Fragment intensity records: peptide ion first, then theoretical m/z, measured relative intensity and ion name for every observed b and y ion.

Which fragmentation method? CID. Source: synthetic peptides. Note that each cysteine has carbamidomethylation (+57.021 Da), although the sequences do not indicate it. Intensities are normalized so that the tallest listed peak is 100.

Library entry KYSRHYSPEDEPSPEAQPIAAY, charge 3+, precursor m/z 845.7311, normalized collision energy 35
253.118 2 y2
268.153 1 b4 2+
292.166 1 b2
324.155 3 y3
379.198 1 b3
418.214 1 b6 2+
437.239 1 y4
461.730 4 b7 2+
510.257 2 b8 2+
534.292 19 y5
535.299 3 b4
574.778 2 b9 2+
632.291 13 b10 2+
662.351 6 y6
672.358 2 b5
696.813 12 b11 2+
733.388 4 y7
745.339 4 b12 2+
788.855 5 b13 2+
835.421 1 b6
837.381 25 b14 2+
862.430 1 y8
901.903 7 b15 2+
922.453 1 b7
937.421 9 b16 2+
959.483 5 y9
1001.451 100 b17 2+
1019.506 1 b8
1046.515 1 y10
1049.977 3 b18 2+
1078.998 2 y19 2+
1106.519 29 b19 2+
1142.037 79 b20 2+
1143.568 15 y11
1148.548 1 b9
1177.556 37 b21 2+
1204.046 10 y21 2+
1263.575 4 b10
1272.611 4 y12
1387.638 1 y13
1392.618 1 b11
1516.680 1 y14
1576.703 1 b13
1613.733 1 y15
1673.755 1 b14
1700.765 1 y16

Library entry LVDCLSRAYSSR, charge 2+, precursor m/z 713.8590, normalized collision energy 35
213.160 1 b2
262.151 2 y2
328.187 1 b3
349.183 2 y3
370.196 1 y6 2+
458.239 1 b8 2+
470.254 4 y8 2+
488.217 1 b4
512.246 5 y4
539.771 2 b9 2+
550.269 100 y9 2+
583.283 9 y5
583.287 9 b10 2+
601.301 3 b5
607.783 8 y10 2+
657.317 3 y11 2+
739.385 1 y6
826.417 1 y7
844.435 5 b7
915.472 3 b8
939.501 1 y8
1078.535 4 b9
1165.567 5 b10
1214.558 1 y10
1252.599 5 b11
1313.627 1 y11

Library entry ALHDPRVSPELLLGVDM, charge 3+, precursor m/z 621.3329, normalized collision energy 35
185.128 1 b2
219.111 1 b4 2+
265.085 14 y2
322.187 1 b3
364.154 1 y3
395.222 1 b7 2+
421.175 3 y4
437.214 4 b4
487.264 1 b9 2+
534.259 7 y5
534.267 7 b5
551.786 1 b10 2+
608.328 5 b11 2+
647.343 1 y6
664.866 18 y12 2+
664.870 18 b12 2+
713.392 3 y13 2+
721.412 27 b13 2+
749.922 23 b14 2+
760.427 1 y7
789.437 1 b7
799.457 100 b15 2+
839.435 1 y15 2+
856.970 43 b16 2+
876.469 1 b8
973.521 1 b9
986.523 1 y9
1073.555 1 y10
1102.564 1 b10
1215.648 1 b11
1328.724 1 y12
1328.732 1 b12

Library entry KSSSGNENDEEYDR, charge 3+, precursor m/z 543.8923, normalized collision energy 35
175.119 4 y1
216.134 3 b2
224.114 1 b5 2+
227.108 3 y3 2+
281.135 1 b6 2+
290.146 5 y2
291.630 1 y4 2+
303.166 1 b3
345.656 4 b7 2+
356.151 2 y5 2+
390.198 100 b4
402.678 3 b8 2+
413.664 6 y6 2+
447.220 6 b5
453.209 31 y3
460.191 16 b9 2+
470.686 6 y7 2+
524.713 17 b10 2+
535.207 35 y8 2+
561.263 4 b6
582.252 23 y4
589.234 15 b11 2+
592.229 1 y9 2+
620.739 3 y10 2+
664.255 5 y11 2+
670.766 4 b12 2+
690.305 9 b7
707.771 19 y12 2+
711.294 11 y5
728.279 7 b13 2+
751.287 4 y13 2+
804.348 4 b8
826.321 7 y6
919.375 2 b9
940.364 2 y7
1048.418 1 b10
1069.407 1 y8
1240.471 1 y10
1327.503 1 y11